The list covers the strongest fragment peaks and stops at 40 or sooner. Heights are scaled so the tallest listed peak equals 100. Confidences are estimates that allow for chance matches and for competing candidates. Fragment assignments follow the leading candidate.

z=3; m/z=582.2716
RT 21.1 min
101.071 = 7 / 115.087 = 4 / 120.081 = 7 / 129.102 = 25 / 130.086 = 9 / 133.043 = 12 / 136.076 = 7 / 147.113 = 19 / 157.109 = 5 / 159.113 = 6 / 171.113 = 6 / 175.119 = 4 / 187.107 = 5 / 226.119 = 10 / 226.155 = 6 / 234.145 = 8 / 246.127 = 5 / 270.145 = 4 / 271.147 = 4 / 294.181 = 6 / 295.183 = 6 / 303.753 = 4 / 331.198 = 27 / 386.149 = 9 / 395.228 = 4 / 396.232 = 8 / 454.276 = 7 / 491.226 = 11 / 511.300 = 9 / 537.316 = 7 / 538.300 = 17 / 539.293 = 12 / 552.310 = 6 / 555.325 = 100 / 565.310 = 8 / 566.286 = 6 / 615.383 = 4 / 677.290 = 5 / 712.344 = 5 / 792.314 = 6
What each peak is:
| m/z | ion |
|---|---|
| 147.11 | y1 +K |
| 234.15 | y2 +S |
| 331.20 | y3 +P |
| 491.23 | y4 +C(+57.02) |
| 677.29 | y6 +AD |
| 792.31 | y7 +D |
| 552.31 | b5 |
| 712.34 | b6 +C(+57.02) |
| 129.10 | y1-H2O |
| 130.09 | y1-NH3 |
| 171.11 | a2 |
| 386.15 | PQC(+57.02) internal |
| 101.07 | Imm-Q |
| 133.04 | Imm-C(cam) |
Top candidate: TPKPQC(+57.02)IQDADC(+57.02)PSK
P(correct): 0.99
Chemical formula: C71H117N21O26S2 | Error: +0.6 ppm | Share of listed intensity explained: 37% | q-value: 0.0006 | Order not shown by the fragments: T1-Q5, I7-Q8, A10-D11

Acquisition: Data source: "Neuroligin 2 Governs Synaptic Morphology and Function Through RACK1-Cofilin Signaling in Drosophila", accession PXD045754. The sample under study is from Drosophila melanogaster. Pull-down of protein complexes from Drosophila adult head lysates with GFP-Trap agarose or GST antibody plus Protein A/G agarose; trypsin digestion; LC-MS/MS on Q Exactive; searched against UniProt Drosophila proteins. Recorded for this sample: extract: affinity pull-down. Digestion protease: trypsin. MS instrument: Q Exactive | fragmentation: HCD.